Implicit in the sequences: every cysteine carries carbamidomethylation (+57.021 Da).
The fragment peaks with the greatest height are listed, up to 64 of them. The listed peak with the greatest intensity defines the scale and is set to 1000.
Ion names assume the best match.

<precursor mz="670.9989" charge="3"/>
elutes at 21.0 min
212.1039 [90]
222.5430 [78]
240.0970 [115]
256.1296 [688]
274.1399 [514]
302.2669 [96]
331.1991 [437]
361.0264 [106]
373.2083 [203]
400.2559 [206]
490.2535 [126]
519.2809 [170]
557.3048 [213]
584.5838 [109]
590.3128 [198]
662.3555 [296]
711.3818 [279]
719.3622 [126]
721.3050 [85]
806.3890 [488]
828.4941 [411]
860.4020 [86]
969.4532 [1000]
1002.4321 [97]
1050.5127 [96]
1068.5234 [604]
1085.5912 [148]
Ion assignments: 331.20 [y3]; 490.25 [b9²⁺]; 557.30 [b4]; 711.38 [b6]; 860.40 [y8]
Suggested sequence: RK[Lactyl]EAPGPNGATEEDGVPSK 35%

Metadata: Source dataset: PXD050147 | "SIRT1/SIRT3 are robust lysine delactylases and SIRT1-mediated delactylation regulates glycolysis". The sample originates from Homo sapiens. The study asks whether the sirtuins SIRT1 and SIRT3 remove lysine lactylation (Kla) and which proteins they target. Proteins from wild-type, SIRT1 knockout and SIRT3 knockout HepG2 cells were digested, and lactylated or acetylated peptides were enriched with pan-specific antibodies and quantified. Recorded for this sample: strain: HepG2; material: cells; health: hepatoblastoma; genotype: SIRT1 knockout; extract: lysine lactylation peptide enrichment (pan anti-Kla). Proteolytic enzyme: trypsin. Recorded with HCD fragmentation (instrument: Q Exactive HF).